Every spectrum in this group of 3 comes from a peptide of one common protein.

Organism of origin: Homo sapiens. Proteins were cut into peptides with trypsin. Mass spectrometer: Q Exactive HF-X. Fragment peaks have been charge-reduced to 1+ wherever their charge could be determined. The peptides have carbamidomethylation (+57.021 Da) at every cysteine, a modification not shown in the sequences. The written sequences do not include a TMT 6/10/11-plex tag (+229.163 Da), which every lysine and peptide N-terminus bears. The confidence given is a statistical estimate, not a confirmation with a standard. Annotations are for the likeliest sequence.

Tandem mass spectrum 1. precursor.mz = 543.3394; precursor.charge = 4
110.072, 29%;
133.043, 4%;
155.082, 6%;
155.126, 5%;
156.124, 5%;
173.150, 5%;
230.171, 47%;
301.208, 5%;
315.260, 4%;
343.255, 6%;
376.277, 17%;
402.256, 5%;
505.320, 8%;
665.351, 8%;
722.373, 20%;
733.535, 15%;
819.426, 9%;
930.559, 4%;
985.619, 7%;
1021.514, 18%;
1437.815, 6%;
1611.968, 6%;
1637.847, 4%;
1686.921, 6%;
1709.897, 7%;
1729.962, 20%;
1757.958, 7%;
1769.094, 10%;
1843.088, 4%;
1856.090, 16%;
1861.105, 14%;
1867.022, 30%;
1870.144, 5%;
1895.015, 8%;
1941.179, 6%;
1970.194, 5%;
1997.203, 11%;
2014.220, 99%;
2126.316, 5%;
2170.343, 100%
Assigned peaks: 376.277 is y(1), 733.535 is y(2), 1769.094 is y(9), 1870.144 is y(10), 301.208 is b(1), 402.256 is b(2), 985.619 is b(5), 1437.815 is b(9), 2170.343 is precursor, 110.072 is immonium H, 230.171 is cleaved tag
Proposed sequence: ATPEKSLHDKK
Probability: 99%
Close rivals: nothing close

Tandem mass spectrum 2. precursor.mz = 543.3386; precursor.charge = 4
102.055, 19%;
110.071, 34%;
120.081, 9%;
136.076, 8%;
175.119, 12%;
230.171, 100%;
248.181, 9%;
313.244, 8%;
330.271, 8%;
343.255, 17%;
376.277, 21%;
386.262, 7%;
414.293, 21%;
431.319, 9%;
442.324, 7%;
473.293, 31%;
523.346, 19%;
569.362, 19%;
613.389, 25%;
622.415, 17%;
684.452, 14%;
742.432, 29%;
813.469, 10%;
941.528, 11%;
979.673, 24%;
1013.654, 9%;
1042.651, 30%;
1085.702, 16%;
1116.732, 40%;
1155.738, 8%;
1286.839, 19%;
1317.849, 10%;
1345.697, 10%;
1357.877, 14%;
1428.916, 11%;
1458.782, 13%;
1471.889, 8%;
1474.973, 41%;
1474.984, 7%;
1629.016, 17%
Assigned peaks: 376.277 is y(1), 523.346 is y(2), 622.415 is y(3), 979.673 is y(4), 1116.732 is y(5), 1286.839 is y(7), 1357.877 is y(8), 1428.916 is y(9), 343.255 is b(1), 414.293 is b(2), 613.389 is b(4), 742.432 is b(5), 813.469 is b(6), 941.528 is b(8), 102.055 is immonium E, 110.071 is immonium H, 120.081 is immonium F, 230.171 is cleaved tag
Proposed sequence: LAQAEAAGLHKVFK
Probability: 99%
Close rivals: nothing close

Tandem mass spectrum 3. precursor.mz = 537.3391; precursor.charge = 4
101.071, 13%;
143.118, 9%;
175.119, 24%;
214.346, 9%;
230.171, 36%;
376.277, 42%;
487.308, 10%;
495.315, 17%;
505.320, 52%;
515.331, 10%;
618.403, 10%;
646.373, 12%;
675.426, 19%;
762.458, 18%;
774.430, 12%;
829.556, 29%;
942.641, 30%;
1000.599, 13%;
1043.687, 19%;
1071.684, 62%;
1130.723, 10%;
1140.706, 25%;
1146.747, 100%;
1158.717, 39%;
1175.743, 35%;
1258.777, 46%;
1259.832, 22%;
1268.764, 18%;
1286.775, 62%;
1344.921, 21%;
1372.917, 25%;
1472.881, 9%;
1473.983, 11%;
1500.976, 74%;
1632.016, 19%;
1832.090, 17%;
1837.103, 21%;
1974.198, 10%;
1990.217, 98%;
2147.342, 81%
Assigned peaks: 175.119 is y(1), 515.331 is y(4), 646.373 is y(5), 774.430 is y(6), 1000.599 is y(8), 1472.881 is y(10), 1146.747 is b(4), 1259.832 is b(5), 1372.917 is b(6), 1500.976 is b(7), 1632.016 is b(8), 1344.921 is a(6), 101.071 is immonium Q, 230.171 is cleaved tag
Proposed sequence: SKKDLIQMLVQR
Probability: 99%
Close rivals: nothing close

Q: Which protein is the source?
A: DNA topoisomerase 2-beta (TOP2B, Q02880).